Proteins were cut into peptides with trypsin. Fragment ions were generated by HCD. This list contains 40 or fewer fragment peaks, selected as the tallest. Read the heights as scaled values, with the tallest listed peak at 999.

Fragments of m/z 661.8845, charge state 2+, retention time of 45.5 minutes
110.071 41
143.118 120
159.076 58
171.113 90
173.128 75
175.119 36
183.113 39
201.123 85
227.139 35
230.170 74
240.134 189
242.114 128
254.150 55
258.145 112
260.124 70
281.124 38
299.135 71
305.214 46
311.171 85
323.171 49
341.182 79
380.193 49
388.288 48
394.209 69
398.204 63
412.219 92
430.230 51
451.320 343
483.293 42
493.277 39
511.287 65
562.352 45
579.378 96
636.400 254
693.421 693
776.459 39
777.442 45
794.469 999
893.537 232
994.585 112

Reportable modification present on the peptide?
Yes, the peptide has a TMTpro tag on K11.

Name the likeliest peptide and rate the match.
GLSATVTGGQK[+304.2071]
Conf.: 99%

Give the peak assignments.
451.320 is y1, 579.378 is y2, 636.400 is y3, 693.421 is y4, 794.469 is y5, 893.537 is y6, 994.585 is y7, 171.113 is b2, 258.145 is b3, 430.230 is b5, 562.352 is y2-NH3, 776.459 is y5-H2O, 777.442 is y5-NH3, 240.134 is b3-H2O, 311.171 is b4-H2O, 412.219 is b5-H2O, 511.287 is b6-H2O, 143.118 is a2, 159.076 is int(SA), 173.128 is int(LS-CO), 183.113 is int(LS-H2O), 201.123 is int(LS), 242.114 is int(SAT-H2O), 260.124 is int(SAT), 305.214 is whole tag

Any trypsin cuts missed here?
No site was missed.